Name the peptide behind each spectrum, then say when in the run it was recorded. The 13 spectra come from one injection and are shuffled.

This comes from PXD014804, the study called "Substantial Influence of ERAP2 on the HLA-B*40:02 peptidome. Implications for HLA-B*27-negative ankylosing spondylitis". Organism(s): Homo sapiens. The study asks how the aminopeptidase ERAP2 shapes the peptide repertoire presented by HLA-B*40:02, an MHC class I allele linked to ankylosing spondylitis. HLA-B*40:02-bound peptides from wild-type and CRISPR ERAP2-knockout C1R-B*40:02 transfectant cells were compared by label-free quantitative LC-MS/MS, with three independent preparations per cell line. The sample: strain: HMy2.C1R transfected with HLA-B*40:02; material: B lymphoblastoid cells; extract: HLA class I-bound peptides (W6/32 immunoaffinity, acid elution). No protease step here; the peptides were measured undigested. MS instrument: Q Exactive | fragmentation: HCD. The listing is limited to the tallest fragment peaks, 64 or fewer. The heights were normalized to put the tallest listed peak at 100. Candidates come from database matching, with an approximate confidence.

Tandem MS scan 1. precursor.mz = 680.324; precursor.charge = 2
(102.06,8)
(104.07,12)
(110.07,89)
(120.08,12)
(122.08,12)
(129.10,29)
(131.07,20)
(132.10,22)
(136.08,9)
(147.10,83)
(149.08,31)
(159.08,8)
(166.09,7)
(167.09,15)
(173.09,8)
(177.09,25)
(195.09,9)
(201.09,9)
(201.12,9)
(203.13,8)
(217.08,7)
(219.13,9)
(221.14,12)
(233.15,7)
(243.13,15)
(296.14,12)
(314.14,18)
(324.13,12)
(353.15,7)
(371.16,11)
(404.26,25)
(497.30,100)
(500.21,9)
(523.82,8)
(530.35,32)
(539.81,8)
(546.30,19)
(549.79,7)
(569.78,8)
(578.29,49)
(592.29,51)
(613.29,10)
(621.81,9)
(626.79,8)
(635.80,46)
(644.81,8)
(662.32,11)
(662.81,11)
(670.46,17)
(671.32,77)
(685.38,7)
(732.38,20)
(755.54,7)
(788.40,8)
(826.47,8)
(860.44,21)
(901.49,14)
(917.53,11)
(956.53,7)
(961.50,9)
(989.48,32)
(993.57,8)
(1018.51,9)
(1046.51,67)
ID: REFLWQEGHSA (0.99)
Identified fragments: 177.09 = y2 | 314.14 = y3 | 371.16 = y4 | 500.21 = y5 | 546.30 = b4 | 732.38 = b5 | 860.44 = b6 | 989.48 = b7 | 1046.51 = b8 | 592.29 = b9 2+ | 635.80 = b10 2+ | 159.08 = y2-H2O | 296.14 = y3-H2O | 353.15 = y4-H2O | 626.79 = b10-H2O 2+ | 1018.51 = a8 | 671.32 = precursor-H2O 2+ | 167.09 = internal-GH-CO | 195.09 = internal-GH | 324.13 = internal-EGH | 102.06 = E immonium | 110.07 = H immonium | 120.08 = F immonium
tR = 56.0 min

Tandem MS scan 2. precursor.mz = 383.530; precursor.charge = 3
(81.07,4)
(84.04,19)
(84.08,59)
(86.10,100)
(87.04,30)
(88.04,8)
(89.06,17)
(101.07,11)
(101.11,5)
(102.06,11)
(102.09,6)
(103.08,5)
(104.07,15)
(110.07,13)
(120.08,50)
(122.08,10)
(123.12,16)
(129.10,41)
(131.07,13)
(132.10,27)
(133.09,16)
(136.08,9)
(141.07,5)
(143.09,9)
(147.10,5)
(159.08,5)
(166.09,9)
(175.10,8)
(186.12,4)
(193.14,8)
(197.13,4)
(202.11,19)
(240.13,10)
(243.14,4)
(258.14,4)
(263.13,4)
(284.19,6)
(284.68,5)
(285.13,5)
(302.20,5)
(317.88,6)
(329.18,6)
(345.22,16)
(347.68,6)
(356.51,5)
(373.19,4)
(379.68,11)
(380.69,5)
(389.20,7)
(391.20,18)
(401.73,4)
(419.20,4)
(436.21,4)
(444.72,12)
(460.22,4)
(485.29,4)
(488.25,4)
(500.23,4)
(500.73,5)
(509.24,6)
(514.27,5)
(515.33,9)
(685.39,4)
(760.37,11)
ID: KEAFFHQEL (0.99)
Identified fragments: 132.10 = y1 | 389.20 = y3 | 258.14 = b2 | 329.18 = b3 | 760.37 = b6 | 380.69 = b6 2+ | 444.72 = b7 2+ | 509.24 = b8 2+ | 240.13 = b2-H2O | 436.21 = b7-NH3 2+ | 500.23 = b8-H2O 2+ | 500.73 = b8-NH3 2+ | 101.11 = a1 | 84.04 = E-H2O immonium | 84.08 = K-NH3 immonium | 86.10 = L/I immonium | 101.07 = Q immonium | 102.06 = E immonium | 110.07 = H immonium | 120.08 = F immonium
tR = 54.4 min

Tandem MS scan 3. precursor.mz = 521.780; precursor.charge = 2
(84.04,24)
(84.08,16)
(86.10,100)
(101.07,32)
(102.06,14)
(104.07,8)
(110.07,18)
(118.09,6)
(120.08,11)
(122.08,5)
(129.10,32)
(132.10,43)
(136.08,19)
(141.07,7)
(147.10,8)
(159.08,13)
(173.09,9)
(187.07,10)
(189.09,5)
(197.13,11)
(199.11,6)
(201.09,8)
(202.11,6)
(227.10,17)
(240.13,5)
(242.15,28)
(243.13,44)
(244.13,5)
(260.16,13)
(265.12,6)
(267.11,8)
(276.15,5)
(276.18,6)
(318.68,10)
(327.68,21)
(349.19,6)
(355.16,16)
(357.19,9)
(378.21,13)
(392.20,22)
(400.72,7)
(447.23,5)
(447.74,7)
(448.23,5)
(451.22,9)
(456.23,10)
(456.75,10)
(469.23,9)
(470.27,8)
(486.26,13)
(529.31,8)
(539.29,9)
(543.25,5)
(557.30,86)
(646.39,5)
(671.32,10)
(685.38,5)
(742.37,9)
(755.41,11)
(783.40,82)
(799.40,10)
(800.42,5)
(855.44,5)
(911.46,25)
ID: AERLSPEQL (0.99)
Identified fragments: 132.10 = y1 | 260.16 = y2 | 486.26 = y4 | 201.09 = b2 | 357.19 = b3 | 470.27 = b4 | 557.30 = b5 | 327.68 = b6 2+ | 783.40 = b7 | 392.20 = b7 2+ | 911.46 = b8 | 456.23 = b8 2+ | 242.15 = y2-H2O | 243.13 = y2-NH3 | 469.23 = y4-NH3 | 539.29 = b5-H2O | 318.68 = b6-H2O 2+ | 447.23 = b8-H2O 2+ | 173.09 = a2 | 529.31 = a5 | 755.41 = a7 | 199.11 = internal-PE-CO | 227.10 = internal-PE | 355.16 = internal-PEQ | 84.04 = E-H2O immonium | 86.10 = L/I immonium | 101.07 = Q immonium | 102.06 = E immonium
tR = 50.0 min

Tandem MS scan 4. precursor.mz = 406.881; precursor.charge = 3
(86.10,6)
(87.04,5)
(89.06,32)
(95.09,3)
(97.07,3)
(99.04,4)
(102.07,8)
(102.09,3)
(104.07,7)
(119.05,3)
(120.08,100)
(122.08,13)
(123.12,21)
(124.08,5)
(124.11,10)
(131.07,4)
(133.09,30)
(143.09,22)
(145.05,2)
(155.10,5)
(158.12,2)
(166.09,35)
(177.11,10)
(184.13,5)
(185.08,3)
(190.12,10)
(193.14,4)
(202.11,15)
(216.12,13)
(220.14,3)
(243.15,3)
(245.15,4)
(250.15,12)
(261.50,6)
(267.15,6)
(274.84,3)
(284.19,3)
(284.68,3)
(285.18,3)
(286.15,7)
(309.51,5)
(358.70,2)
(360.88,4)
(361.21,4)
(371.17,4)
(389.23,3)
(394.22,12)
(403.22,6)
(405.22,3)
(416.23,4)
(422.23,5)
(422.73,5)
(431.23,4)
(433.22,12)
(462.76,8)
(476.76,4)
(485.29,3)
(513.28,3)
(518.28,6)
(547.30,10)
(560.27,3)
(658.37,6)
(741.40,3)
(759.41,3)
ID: REFPKFFTF (0.99)
Identified fragments: 166.09 = y1 | 286.15 = b2 | 433.22 = b3 | 658.37 = b5 | 403.22 = b6 2+ | 476.76 = b7 2+ | 394.22 = b6-H2O 2+ | 518.28 = b8-H2O 2+ | 405.22 = a3 | 120.08 = F immonium
tR = 89.5 min

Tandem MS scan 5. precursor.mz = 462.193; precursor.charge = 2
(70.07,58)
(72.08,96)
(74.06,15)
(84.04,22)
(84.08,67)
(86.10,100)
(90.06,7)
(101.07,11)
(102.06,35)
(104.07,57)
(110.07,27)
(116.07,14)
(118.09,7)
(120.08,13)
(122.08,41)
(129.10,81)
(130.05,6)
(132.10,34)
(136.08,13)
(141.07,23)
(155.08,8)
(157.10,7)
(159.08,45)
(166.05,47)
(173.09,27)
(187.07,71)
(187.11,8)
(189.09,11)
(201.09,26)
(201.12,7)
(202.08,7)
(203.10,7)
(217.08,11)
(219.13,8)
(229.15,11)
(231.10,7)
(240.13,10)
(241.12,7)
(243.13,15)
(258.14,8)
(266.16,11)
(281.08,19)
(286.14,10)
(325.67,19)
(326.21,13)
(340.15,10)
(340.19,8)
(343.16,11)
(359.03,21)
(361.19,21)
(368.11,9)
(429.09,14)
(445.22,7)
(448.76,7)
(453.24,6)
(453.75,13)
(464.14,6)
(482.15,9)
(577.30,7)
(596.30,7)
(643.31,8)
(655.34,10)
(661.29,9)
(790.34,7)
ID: GEVGVNSDM(ox) (0.99)
Identified fragments: 166.05 = y1 | 281.08 = y2 | 368.11 = y3 | 482.15 = y4 | 187.07 = b2 | 286.14 = b3 | 343.16 = b4 | 643.31 = b7 | 217.08 = y2-CH4SO | 464.14 = y4-H2O | 159.08 = a2 | 258.14 = a3 | 72.08 = V immonium | 84.04 = E-H2O immonium | 102.06 = E immonium
tR = 26.1 min

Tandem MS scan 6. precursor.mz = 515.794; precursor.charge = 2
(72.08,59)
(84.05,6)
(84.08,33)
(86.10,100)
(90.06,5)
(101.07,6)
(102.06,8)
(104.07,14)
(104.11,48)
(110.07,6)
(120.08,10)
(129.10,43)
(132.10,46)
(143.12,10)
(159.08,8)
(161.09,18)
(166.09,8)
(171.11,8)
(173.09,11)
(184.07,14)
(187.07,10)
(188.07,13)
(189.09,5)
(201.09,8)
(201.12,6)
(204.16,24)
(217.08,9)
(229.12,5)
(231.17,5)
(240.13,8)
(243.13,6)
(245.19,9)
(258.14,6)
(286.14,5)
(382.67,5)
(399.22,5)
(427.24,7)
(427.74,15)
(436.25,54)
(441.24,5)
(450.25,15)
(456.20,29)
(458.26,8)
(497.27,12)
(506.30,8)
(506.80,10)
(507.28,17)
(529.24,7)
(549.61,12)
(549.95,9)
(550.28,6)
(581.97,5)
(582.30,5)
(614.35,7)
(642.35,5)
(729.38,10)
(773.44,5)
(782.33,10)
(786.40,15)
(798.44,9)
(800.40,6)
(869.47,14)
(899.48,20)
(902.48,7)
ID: KEKEVDGLL (0.99)
Identified fragments: 132.10 = y1 | 245.19 = y2 | 773.44 = y7 | 902.48 = y8 | 258.14 = b2 | 614.35 = b5 | 729.38 = b6 | 786.40 = b7 | 899.48 = b8 | 450.25 = b8 2+ | 399.22 = y4-H2O | 240.13 = b2-H2O | 497.27 = b4-H2O | 441.24 = b8-H2O 2+ | 507.28 = precursor-NH3 2+ | 286.14 = internal-DGL | 72.08 = V immonium | 84.05 = E-H2O immonium | 84.08 = K-NH3 immonium | 86.10 = L/I immonium | 102.06 = E immonium
tR = 43.1 min

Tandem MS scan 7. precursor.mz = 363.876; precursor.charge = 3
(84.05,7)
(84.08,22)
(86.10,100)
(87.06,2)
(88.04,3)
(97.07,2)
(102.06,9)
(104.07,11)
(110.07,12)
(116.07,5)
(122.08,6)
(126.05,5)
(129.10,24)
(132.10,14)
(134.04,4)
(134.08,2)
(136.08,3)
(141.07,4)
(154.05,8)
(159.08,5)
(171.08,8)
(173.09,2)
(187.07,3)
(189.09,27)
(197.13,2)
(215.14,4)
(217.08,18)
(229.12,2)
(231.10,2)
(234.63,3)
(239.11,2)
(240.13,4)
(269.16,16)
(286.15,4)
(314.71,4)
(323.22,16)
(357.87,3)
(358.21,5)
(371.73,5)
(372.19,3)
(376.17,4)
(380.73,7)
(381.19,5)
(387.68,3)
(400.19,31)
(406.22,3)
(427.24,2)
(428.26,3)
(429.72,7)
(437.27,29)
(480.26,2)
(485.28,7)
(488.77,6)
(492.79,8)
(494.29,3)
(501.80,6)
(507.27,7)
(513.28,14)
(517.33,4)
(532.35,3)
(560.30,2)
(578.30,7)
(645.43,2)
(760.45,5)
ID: SELDKKEKI (0.99)
Identified fragments: 132.10 = y1 | 517.33 = y4 | 645.43 = y5 | 323.22 = y5 2+ | 760.45 = y6 | 380.73 = y6 2+ | 437.27 = y7 2+ | 501.80 = y8 2+ | 217.08 = b2 | 314.71 = y5-NH3 2+ | 371.73 = y6-H2O 2+ | 428.26 = y7-H2O 2+ | 492.79 = y8-H2O 2+ | 189.09 = a2 | 357.87 = precursor-H2O 3+ | 229.12 = internal-LD | 84.05 = E-H2O immonium | 84.08 = K-NH3 immonium | 86.10 = L/I immonium | 88.04 = D immonium | 102.06 = E immonium
Likely co-fragmented peptide: RENIATHHL/3 at m/z 364.20, with 269.16 = y2 | 286.15 = b2 | 400.19 = b3 | 406.22 = y3 | 507.27 = y4 | 513.28 = b4 | 578.30 = y5
tR = 24.0 min

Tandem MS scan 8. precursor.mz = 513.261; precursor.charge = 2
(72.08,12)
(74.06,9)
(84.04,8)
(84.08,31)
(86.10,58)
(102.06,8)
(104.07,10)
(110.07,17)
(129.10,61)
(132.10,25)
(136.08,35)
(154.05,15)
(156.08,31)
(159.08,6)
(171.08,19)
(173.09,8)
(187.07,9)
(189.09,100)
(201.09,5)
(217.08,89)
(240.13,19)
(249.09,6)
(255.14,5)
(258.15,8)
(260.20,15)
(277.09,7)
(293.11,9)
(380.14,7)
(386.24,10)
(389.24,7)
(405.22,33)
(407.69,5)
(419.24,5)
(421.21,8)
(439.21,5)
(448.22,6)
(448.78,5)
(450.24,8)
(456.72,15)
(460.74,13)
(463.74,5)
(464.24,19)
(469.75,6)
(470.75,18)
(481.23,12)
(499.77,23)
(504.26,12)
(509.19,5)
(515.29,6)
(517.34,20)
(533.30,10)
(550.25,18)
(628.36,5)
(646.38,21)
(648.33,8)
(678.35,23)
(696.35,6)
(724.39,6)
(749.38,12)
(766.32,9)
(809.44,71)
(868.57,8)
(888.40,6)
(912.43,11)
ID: SEYEKEKL (0.99)
Identified fragments: 132.10 = y1 | 260.20 = y2 | 389.24 = y3 | 517.34 = y4 | 646.38 = y5 | 809.44 = y6 | 405.22 = y6 2+ | 469.75 = y7 2+ | 217.08 = b2 | 380.14 = b3 | 509.19 = b4 | 766.32 = b6 | 628.36 = y5-H2O | 460.74 = y7-H2O 2+ | 189.09 = a2 | 504.26 = precursor-H2O 2+ | 240.13 = internal-EK-H2O | 258.15 = internal-EK | 293.11 = internal-EY | 386.24 = internal-KEK | 421.21 = internal-YEK | 515.29 = internal-EKEK | 550.25 = internal-EYEK | 84.04 = E-H2O immonium | 84.08 = K-NH3 immonium | 86.10 = L/I immonium | 102.06 = E immonium | 136.08 = Y immonium
tR = 28.1 min

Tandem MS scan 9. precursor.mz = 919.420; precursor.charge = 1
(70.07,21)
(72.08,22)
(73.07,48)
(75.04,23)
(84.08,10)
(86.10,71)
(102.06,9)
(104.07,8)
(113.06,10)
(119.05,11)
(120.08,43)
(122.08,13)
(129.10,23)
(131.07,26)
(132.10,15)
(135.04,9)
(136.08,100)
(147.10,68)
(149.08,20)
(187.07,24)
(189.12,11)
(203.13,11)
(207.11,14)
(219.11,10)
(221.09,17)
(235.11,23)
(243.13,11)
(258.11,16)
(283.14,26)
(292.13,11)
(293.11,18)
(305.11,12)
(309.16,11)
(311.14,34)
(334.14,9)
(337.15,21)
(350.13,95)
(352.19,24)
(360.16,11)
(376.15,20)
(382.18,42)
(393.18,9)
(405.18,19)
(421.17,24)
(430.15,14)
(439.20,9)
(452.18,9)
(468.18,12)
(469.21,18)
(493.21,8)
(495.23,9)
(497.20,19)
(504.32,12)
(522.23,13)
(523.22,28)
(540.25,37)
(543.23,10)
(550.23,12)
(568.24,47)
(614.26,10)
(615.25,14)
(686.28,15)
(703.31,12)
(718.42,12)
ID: GEYFAYGL (0.98)
Identified fragments: 132.10 = y1 | 189.12 = y2 | 352.19 = y3 | 187.07 = b2 | 350.13 = b3 | 497.20 = b4 | 568.24 = b5 | 550.23 = b5-H2O | 469.21 = a4 | 540.25 = a5 | 292.13 = internal-AYG | 382.18 = internal-YFA | 439.20 = internal-FAYG | 86.10 = L/I immonium | 102.06 = E immonium | 120.08 = F immonium | 136.08 = Y immonium
tR = 88.1 min

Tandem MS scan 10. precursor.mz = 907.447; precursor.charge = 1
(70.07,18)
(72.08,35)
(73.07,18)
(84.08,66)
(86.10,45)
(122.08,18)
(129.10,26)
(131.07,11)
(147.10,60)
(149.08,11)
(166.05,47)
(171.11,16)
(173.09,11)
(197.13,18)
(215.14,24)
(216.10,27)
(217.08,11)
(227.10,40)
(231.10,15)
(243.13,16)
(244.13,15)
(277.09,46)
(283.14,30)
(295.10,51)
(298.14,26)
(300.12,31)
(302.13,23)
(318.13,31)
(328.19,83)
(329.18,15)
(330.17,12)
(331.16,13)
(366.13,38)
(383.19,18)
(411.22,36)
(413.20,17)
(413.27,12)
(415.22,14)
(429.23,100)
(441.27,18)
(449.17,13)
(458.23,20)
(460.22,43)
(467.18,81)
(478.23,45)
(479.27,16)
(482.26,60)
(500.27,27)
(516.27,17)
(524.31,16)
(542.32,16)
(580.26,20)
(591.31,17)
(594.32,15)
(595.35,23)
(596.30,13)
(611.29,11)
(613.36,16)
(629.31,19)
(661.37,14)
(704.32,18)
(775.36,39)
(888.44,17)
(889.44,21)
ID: IDVITAEM(ox) (0.99)
Identified fragments: 166.05 = y1 | 295.10 = y2 | 366.13 = y3 | 467.18 = y4 | 580.26 = y5 | 328.19 = b3 | 441.27 = b4 | 542.32 = b5 | 613.36 = b6 | 231.10 = y2-CH4SO | 277.09 = y2-H2O | 302.13 = y3-CH4SO | 449.17 = y4-H2O | 524.31 = b5-H2O | 595.35 = b6-H2O | 413.27 = a4 | 415.22 = internal-ITAE | 72.08 = V immonium | 86.10 = L/I immonium
Likely co-fragmented peptide: KDFSPEAL/1 at m/z 906.46, with 244.13 = b2 | 429.23 = y4 | 478.23 = b4 | 704.32 = b6 | 775.36 = b7
tR = 55.6 min

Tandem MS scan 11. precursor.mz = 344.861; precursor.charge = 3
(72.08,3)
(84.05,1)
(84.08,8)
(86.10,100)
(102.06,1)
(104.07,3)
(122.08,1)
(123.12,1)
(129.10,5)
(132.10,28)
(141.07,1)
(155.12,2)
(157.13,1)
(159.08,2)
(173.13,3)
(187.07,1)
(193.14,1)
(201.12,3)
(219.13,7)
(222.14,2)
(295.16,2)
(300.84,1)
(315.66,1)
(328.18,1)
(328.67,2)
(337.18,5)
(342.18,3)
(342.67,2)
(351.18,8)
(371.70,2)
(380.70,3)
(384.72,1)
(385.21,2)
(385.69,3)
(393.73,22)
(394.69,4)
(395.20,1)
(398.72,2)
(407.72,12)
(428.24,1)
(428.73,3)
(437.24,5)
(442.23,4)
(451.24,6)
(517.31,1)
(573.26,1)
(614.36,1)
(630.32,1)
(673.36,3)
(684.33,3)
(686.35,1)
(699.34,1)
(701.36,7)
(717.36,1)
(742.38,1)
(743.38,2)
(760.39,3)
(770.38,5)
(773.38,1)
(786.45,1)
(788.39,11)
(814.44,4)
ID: KERESALSL (0.99)
Identified fragments: 132.10 = y1 | 219.13 = y2 | 630.32 = b5 | 315.66 = b5 2+ | 701.36 = b6 | 351.18 = b6 2+ | 814.44 = b7 | 407.72 = b7 2+ | 451.24 = b8 2+ | 201.12 = y2-H2O | 684.33 = b6-NH3 | 342.18 = b6-H2O 2+ | 342.67 = b6-NH3 2+ | 398.72 = b7-H2O 2+ | 442.23 = b8-H2O 2+ | 673.36 = a6 | 786.45 = a7 | 141.07 = internal-SA-H2O | 159.08 = internal-SA | 84.05 = E-H2O immonium | 84.08 = K-NH3 immonium | 86.10 = L/I immonium | 102.06 = E immonium
tR = 39.4 min

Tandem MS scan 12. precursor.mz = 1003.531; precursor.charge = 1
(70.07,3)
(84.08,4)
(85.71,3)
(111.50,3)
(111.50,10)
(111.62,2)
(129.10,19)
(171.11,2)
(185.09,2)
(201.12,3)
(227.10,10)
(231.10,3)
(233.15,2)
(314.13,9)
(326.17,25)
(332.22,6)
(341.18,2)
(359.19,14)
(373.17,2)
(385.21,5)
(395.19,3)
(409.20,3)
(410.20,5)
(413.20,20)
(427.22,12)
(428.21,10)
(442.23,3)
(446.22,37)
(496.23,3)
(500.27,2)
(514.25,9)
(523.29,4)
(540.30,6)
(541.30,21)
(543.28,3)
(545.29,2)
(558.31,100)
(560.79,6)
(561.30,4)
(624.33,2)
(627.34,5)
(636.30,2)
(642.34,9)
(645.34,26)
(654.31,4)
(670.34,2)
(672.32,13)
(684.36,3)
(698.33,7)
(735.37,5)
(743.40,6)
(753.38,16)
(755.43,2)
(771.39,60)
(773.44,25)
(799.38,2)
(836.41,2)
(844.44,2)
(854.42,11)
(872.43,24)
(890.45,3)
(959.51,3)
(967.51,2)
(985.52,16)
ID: TEKSPEVTL (0.99)
Identified fragments: 233.15 = y2 | 332.22 = y3 | 558.31 = y5 | 645.34 = y6 | 773.44 = y7 | 231.10 = b2 | 359.19 = b3 | 446.22 = b4 | 543.28 = b5 | 672.32 = b6 | 771.39 = b7 | 872.43 = b8 | 540.30 = y5-H2O | 627.34 = y6-H2O | 755.43 = y7-H2O | 428.21 = b4-H2O | 654.31 = b6-H2O | 753.38 = b7-H2O | 854.42 = b8-H2O | 743.40 = a7 | 844.44 = a8 | 985.52 = precursor-H2O | 185.09 = internal-SP | 201.12 = internal-VT | 227.10 = internal-PE | 314.13 = internal-SPE | 326.17 = internal-PEV | 413.20 = internal-SPEV | 427.22 = internal-PEVT | 442.23 = internal-EKSP | 70.07 = P immonium | 84.08 = K-NH3 immonium
tR = 46.6 min

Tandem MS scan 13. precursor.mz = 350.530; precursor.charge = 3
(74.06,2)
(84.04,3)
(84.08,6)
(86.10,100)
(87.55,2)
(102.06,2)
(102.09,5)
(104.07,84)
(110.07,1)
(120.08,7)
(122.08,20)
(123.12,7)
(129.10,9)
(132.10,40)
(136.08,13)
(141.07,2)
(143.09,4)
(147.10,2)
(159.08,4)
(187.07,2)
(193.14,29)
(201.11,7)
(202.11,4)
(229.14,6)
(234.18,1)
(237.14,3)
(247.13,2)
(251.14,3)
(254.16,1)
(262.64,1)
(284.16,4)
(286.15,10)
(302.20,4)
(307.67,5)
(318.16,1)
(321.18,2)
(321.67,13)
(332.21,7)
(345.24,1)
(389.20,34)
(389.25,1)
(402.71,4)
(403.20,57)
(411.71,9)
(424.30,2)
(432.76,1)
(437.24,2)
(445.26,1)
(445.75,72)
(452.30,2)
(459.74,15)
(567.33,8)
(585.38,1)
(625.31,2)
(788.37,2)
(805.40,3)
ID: REERAYIL (0.95)
Identified fragments: 132.10 = y1 | 286.15 = b2 | 321.67 = b5 2+ | 805.40 = b6 | 403.20 = b6 2+ | 459.74 = b7 2+ | 625.31 = b5-NH3 | 788.37 = b6-NH3 | 84.04 = E-H2O immonium | 86.10 = L/I immonium | 102.06 = E immonium | 136.08 = Y immonium
tR = 45.8 min